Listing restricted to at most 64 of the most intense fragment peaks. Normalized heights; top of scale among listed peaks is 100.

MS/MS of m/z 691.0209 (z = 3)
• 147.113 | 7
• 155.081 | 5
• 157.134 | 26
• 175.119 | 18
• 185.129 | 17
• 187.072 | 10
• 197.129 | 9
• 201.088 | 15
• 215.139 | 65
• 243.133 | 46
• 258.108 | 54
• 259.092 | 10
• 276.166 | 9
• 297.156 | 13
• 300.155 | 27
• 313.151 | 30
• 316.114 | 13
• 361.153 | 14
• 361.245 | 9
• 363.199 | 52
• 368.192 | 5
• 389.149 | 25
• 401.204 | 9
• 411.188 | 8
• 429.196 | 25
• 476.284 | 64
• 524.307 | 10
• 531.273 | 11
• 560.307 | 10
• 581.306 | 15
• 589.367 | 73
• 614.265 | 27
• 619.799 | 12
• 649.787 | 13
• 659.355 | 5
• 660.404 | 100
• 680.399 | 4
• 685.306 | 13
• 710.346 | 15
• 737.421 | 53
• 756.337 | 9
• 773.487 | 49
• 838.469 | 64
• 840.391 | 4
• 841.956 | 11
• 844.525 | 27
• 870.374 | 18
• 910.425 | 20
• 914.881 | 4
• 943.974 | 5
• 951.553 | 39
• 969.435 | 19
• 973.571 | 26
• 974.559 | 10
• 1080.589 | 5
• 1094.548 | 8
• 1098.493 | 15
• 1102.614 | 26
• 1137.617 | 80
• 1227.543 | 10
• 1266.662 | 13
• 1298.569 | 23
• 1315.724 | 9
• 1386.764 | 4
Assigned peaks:
175.119 y1 +R
276.166 y2 +T
363.199 y3 +S
476.284 y4 +L
589.367 y5 +L
660.404 y6 +A
773.487 y7 +L
844.525 y8 +A
973.571 y9 +E
1102.614 y10 +E
1315.724 y13 +GGV
1386.764 y14 +A
841.956 y18 2+
201.088 b2 +AE
258.108 b3 +G
389.149 b4 +M
614.265 b7 +PGA
685.306 b8 +A
756.337 b9 +A
870.374 b11 +GG
969.435 b12 +V
1098.493 b13 +E
1227.543 b14 +E
1298.569 b15 +A
361.153 a4
155.081 internal PG
157.134 internal AL-CO
185.129 internal AL
187.072 internal EG
259.092 internal EE
297.156 internal PGAA
368.192 internal PGAAA
Interpretation: AEGMPGAAAGGVEEALALLSTR (prob. 99%)
PTMs: none
Molecular formula: C87H147N25O31S
Theoretical neutral mass: 2070.0416 Da
From protein: Bifunctional folylpolyglutamate synthase/dihydrofolate synthase (F7D13_12625, A0ABX6EJ57)
Protein positions: 388-409
Neutral mass: 2070.041 Da
Looks chimeric with: LEGELTGGVYTLK (2+, m/z 690.37): y1 147.113, b2 243.133, b3 300.155, y3 361.245, b4 429.196, y4 524.307, y6 680.399, y7 737.421, y8 838.469, y9 951.553, y10 1080.589, y11 1137.617, y12 1266.662

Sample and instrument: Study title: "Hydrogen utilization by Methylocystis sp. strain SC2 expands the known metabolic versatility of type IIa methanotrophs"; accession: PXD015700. Organism of origin: Methylocystis hydrogenophila. Peptides were generated by digestion with trypsin. Mass spectrometer used: Q Exactive.